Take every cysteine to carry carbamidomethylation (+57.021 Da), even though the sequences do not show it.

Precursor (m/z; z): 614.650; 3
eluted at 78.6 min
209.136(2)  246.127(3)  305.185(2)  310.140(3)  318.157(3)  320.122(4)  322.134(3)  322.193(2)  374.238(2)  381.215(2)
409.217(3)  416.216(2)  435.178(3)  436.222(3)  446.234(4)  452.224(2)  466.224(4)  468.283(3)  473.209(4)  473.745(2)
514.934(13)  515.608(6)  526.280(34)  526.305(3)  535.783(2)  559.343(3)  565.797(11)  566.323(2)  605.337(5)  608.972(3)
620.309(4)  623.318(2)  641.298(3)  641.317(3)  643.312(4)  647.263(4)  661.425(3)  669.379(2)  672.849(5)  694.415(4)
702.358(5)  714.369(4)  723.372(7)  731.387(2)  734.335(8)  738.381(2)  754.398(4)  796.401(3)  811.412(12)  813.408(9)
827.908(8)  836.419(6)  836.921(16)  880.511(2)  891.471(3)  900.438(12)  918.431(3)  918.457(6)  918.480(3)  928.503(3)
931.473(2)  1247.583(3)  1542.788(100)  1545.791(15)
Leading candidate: GLEPTVDALIGIDGFFR, carrying a sodium ion in place of a proton (+21.982 Da) at an undetermined site, probable, 90%
Measured neutral mass: 1840.928 Da
Ions assigned:
209.136(2)[n/a]  246.127(3)[n/a]  305.185(2)[n/a]  310.140(3)[n/a]  318.157(3)[n/a]  320.122(4)[int(DGF)]  322.134(3)[n/a]  322.193(2)[y2]  374.238(2)[n/a]  381.215(2)[n/a]
409.217(3)[n/a]  416.216(2)[n/a]  435.178(3)[n/a]  436.222(3)[n/a]  446.234(4)[n/a]  452.224(2)[y3-NH3]  466.224(4)[n/a]  468.283(3)[n/a]  473.209(4)[n/a]  473.745(2)[n/a]
514.934(13)[y14^3+]  515.608(6)[n/a]  526.280(34)[y4]  526.305(3)[n/a]  535.783(2)[n/a]  559.343(3)[n/a]  565.797(11)[n/a]  566.323(2)[n/a]  605.337(5)[n/a]  608.972(3)[precursor-NH3^3+]
620.309(4)[n/a]  623.318(2)[y11^2+]  641.298(3)[y5]  641.317(3)[n/a]  643.312(4)[n/a]  647.263(4)[n/a]  661.425(3)[n/a]  669.379(2)[n/a]  672.849(5)[y12^2+]  694.415(4)[n/a]
702.358(5)[n/a]  714.369(4)[y13-H2O^2+]  723.372(7)[y13^2+]  731.387(2)[n/a]  734.335(8)[b7]  738.381(2)[n/a]  754.398(4)[y6]  796.401(3)[n/a]  811.412(12)[y7]  813.408(9)[n/a]
827.908(8)[y15-NH3^2+]  836.419(6)[y15^2+]  836.921(16)[n/a]  880.511(2)[n/a]  891.471(3)[n/a]  900.438(12)[b9-H2O]  918.431(3)[n/a]  918.457(6)[b9]  918.480(3)[n/a]  928.503(3)[n/a]
931.473(2)[n/a]  1247.583(3)[n/a]  1542.788(100)[y14]  1545.791(15)[n/a]

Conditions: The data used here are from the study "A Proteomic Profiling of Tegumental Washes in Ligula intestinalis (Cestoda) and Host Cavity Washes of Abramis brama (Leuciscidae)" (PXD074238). Proteolysis was carried out with trypsin. Tandem mass spectra were obtained on timsTOF Pro.